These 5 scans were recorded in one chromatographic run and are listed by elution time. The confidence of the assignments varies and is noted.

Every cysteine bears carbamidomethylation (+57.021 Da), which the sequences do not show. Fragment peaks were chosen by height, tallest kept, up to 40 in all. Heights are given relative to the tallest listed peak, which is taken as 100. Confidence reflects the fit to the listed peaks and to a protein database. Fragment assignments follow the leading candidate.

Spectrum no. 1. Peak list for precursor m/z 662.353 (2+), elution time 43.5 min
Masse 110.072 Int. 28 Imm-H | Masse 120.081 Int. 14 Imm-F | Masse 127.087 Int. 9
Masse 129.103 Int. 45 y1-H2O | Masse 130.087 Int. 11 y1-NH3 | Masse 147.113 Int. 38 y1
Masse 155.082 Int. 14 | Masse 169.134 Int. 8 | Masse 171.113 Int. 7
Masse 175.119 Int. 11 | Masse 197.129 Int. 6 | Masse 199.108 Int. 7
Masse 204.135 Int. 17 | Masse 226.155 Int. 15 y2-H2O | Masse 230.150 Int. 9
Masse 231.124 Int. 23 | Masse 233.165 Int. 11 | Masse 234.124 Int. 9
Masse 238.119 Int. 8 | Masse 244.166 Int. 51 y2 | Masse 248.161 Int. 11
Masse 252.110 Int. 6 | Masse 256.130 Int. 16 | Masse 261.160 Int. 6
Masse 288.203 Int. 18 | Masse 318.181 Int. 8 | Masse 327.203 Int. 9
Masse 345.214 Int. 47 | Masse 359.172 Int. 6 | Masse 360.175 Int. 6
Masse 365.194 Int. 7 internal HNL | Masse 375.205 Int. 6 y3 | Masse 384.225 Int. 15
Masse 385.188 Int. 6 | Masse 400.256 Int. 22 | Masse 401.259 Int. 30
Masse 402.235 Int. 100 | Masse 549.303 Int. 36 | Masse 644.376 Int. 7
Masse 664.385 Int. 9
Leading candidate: KHNLHATFMPK, possible

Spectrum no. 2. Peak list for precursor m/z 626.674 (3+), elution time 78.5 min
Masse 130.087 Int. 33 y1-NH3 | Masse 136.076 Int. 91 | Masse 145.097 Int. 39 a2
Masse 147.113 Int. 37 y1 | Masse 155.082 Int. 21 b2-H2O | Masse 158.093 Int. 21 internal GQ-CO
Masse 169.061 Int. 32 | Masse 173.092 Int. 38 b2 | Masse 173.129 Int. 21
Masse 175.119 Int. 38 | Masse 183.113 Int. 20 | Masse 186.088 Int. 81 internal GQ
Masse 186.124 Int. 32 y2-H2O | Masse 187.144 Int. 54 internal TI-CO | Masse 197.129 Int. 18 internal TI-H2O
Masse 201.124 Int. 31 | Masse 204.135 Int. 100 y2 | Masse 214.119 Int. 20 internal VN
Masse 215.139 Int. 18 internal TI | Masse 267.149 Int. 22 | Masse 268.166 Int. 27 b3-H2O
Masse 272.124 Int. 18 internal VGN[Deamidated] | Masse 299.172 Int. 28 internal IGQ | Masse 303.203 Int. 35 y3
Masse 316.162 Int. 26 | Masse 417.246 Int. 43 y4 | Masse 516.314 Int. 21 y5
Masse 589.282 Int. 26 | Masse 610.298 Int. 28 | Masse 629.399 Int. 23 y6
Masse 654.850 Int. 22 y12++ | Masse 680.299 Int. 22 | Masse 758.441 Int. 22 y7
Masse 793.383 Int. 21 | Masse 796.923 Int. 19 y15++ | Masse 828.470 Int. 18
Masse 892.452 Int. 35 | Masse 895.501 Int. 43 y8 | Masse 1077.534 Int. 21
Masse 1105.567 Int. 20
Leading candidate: ATIGQVGN[Deamidated]LQHELVNVGK, likely; else ATIGQVGNLQ[Deamidated]HELVNVGK, unlikely
The peaks do not settle the modification site.

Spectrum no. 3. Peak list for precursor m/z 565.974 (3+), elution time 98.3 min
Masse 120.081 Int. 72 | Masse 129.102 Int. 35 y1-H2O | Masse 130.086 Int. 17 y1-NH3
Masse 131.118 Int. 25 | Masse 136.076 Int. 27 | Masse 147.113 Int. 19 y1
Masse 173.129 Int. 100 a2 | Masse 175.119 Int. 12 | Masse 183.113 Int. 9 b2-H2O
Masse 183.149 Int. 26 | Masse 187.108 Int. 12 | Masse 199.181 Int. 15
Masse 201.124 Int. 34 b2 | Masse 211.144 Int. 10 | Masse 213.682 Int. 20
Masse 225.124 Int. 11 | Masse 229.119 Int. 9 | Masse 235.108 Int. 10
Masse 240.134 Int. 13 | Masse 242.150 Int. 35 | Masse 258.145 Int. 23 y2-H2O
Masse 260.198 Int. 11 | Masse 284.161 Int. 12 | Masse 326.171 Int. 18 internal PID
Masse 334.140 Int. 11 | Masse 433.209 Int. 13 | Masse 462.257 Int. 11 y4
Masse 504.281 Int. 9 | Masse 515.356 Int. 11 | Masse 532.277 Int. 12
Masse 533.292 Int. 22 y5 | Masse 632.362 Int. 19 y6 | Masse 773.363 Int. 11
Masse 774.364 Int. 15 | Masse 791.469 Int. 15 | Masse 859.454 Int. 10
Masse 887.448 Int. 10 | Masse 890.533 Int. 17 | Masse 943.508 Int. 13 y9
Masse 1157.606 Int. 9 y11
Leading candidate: TVQPIDVDT[Dehydrated]IVASVEK, unlikely; else TVQPIDVD[Dehydrated]TIVASVEK, unlikely
The peaks do not settle the modification site.

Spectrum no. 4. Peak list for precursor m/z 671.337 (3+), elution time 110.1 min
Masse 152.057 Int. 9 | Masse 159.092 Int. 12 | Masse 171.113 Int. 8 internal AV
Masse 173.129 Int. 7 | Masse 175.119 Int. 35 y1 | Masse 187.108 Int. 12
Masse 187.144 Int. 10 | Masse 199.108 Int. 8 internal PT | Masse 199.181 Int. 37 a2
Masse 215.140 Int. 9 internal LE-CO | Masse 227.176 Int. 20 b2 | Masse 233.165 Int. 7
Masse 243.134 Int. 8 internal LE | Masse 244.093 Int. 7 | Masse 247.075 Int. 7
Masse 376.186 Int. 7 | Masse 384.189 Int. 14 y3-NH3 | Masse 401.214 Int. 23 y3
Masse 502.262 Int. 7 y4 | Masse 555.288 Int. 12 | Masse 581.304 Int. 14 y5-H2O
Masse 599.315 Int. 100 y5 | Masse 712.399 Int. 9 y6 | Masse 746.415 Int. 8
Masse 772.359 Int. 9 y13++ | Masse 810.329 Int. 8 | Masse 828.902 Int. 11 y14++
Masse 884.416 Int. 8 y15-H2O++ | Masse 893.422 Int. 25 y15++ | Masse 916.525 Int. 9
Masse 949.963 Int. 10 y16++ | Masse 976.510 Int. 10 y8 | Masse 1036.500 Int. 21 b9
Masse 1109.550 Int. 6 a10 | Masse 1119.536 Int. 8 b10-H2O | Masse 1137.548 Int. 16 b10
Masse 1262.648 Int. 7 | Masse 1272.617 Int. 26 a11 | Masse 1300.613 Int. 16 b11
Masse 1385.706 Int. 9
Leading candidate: ILELMEAVDTYIPTPER and a sodium ion in place of a proton (+21.982 Da), position not fixed by the fragments, probable

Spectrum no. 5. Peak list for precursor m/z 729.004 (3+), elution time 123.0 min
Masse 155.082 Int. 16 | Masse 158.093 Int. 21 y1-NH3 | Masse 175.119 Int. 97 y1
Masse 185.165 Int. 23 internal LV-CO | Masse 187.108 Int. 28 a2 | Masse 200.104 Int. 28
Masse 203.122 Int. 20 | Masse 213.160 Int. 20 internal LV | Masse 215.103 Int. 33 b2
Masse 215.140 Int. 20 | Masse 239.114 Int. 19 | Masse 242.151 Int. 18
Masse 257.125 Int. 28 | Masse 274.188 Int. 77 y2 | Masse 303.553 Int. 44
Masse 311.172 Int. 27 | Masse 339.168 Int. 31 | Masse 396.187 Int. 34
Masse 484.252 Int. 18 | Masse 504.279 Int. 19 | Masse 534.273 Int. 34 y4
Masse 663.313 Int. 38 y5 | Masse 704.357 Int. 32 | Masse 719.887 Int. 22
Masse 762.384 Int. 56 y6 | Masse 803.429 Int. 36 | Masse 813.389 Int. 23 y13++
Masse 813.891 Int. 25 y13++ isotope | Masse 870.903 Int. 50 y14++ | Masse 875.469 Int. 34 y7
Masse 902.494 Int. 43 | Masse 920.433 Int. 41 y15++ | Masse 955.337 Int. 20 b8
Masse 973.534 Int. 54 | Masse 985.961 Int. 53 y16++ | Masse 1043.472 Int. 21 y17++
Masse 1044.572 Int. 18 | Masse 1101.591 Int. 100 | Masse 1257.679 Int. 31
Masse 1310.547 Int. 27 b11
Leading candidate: VDMVDDEELLELVEMEVR + a sodium ion in place of a proton (+21.982 Da) (site open), probable

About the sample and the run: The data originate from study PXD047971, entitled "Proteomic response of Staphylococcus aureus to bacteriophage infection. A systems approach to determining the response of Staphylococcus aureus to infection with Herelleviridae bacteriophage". The sample originates from Staphylococcus aureus. Experimental condition: strain: SA191REV (sequence type 239); material: cells; medium: LB. For digestion, trypsin was used. Instrument of acquisition: Q Exactive HF.